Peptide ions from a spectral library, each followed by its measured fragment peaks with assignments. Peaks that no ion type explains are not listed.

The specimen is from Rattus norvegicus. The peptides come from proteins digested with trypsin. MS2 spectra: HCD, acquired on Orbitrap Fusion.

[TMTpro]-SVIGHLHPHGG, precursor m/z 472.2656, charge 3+
270.1194	53	y3
305.2141	28	cleaved tag
308.1716	24	int. IGH
349.1616	26	y4-H2O
364.2512	9	a1
367.1721	29	y4
392.2462	100	b1
399.7428	25	b5++
407.2369	6	int. VIGH
445.2300	11	int. GHLH
456.2855	5	b6++
463.3196	28	a2
491.3144	79	b2
524.8143	5	b7++
576.4039	5	a3
604.3983	24	b3
617.3146	5	y6
661.4197	67	b4
770.4844	9	a5
798.4780	13	b5
Assignment confidence: 99%

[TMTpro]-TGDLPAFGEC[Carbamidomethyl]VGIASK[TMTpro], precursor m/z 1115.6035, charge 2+
305.2141	23	cleaved tag
316.1653	3	int. PAF
378.2666	4	a1
406.2619	12	b1
451.3195	38	y1
463.2831	3	b2
502.2292	5	int. PAFGE
538.3513	26	y2
578.3097	100	b3
609.3882	31	y3
662.2599	4	int. PAFGEC[Carbamidomethyl]
663.3987	9	a4
691.3932	37	b4
722.4720	8	y4
779.4933	18	y5
788.4467	6	b5
859.4825	13	b6
878.5599	4	y6
879.5626	4	y6 isotope
978.5546	3	a7
1006.5508	9	b7
1038.5912	7	y7
1192.6174	3	b9
1224.6569	4	y9
1225.6566	5	y9 isotope
1539.8123	5	y12
1540.8163	8	y12 isotope
Assignment confidence: 99%

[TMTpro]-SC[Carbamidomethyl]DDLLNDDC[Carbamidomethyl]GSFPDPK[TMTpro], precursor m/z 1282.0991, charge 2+
305.0934	1	int. C[Carbamidomethyl]GS
305.2143	9	cleaved tag
392.2463	6	b1
451.3194	12	y1
548.3723	100	y2
663.3979	2	y3
667.3030	10	b3
760.4514	11	y4
782.3299	22	b4
895.4139	9	b5
1008.4977	5	b6
1122.5411	3	b7
1237.5713	3	b8
1352.5906	2	b9
Assignment confidence: 99%